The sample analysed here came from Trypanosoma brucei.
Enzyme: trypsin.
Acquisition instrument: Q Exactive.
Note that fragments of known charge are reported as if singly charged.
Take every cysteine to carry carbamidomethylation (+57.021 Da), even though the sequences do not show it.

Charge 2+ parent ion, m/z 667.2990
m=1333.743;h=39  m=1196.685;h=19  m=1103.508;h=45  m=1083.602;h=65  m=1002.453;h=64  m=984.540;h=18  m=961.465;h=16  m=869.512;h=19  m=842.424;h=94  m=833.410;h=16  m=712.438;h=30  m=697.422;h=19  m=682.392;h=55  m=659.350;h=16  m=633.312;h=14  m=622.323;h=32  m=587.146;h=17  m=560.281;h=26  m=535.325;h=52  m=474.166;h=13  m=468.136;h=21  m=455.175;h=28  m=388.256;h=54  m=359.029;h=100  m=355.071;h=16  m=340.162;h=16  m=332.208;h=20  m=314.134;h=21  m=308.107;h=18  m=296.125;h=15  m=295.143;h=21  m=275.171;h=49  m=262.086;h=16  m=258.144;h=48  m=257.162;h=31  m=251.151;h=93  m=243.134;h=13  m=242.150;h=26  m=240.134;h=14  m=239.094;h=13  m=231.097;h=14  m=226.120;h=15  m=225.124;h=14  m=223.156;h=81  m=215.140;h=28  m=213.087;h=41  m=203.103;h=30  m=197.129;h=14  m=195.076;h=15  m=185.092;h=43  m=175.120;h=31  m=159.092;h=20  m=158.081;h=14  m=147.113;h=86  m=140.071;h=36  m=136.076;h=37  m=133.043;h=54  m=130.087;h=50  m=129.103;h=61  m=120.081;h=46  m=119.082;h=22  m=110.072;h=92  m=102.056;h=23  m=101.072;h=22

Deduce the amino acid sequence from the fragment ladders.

The uncharged mass of the precursor at m/z 667.2990 (2+) is 1332.583 Da.

Reading the y ions from the C-terminus, with water plus a proton (19.018) as the start:
y1 147.113: +128.095 = K
y2 275.171: +128.058 = Q
y3 388.256: +113.085 = L/I
y4 535.325: +147.069 = F
y5 682.392: +147.067 = F
y6 842.424: +160.032 = C(+57.02)
y7 1002.453: +160.029 = C(+57.02)
y8 1103.508: +101.055 = T
From: last y ion; to: whole peptide (MH+); difference: 230.08 = a gap that could be E + T

The steps fix {230.08}TCCFFLQK, where a mass stands for residues that they leave open. L = Leu or Ile.

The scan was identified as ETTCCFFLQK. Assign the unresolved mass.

Gap 230.08 -> ET (230.090)
Calculated mass 1332.584 Da; observed 1332.583 Da.

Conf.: confident
Matched peaks: 101.072 -> imm. Q | 102.056 -> a1 | 120.081 -> imm. F | 129.103 -> y1-H2O | 130.087 -> y1-NH3 | 133.043 -> imm. C(cam) | 147.113 -> y1 | 203.103 -> a2 | 213.087 -> b2-H2O | 231.097 -> b2 | 257.162 -> y2-H2O | 258.144 -> y2-NH3 | 275.171 -> y2 | 314.134 -> b3-H2O | 388.256 -> y3 | 455.175 -> internal CFF | 468.136 -> internal CCF | 474.166 -> b4-H2O | 535.325 -> y4 | 682.392 -> y5 | 842.424 -> y6 | 1002.453 -> y7 | 1103.508 -> y8